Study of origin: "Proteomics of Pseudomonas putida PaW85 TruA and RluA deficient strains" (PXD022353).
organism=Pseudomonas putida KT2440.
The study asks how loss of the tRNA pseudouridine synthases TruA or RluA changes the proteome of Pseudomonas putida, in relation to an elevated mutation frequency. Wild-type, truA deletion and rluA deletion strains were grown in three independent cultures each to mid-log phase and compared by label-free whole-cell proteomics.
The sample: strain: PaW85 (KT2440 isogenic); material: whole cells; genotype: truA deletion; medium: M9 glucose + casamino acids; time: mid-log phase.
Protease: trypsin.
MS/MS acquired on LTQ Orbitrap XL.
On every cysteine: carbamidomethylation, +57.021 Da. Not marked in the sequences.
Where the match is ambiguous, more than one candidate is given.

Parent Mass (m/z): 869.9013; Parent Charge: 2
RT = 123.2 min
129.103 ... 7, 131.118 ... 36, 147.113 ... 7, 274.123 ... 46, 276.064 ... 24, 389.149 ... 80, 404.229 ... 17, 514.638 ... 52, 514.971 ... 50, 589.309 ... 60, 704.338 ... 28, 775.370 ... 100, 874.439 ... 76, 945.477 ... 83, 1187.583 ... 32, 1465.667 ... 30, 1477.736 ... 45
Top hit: LCDYNQAVADGQWAK
Confidence: 90%
Modifications: only the fixed ones
Calculated monoisotopic mass: 1737.7781 Da
Mass error: +5.7 ppm
Bonds covered: 10 of 14
Protein's organism: Pseudomonas putida
Neutral mass: 1737.788 Da
Order not shown by the fragments: L1-C2, N5-Q6, G11-Q12, W13-A14
Annotated peaks: 775.37 [y7] | 945.48 [y9] | 389.15 [b3] | 874.44 [y8] | 589.31 [y5] | 274.12 [b2] | 1187.58 [y11] | 1465.67 [y13] | 704.34 [y6] | 276.06 [int. CD] | 404.23 [y3] | 147.11 [y1] | 129.10 [y1-H2O]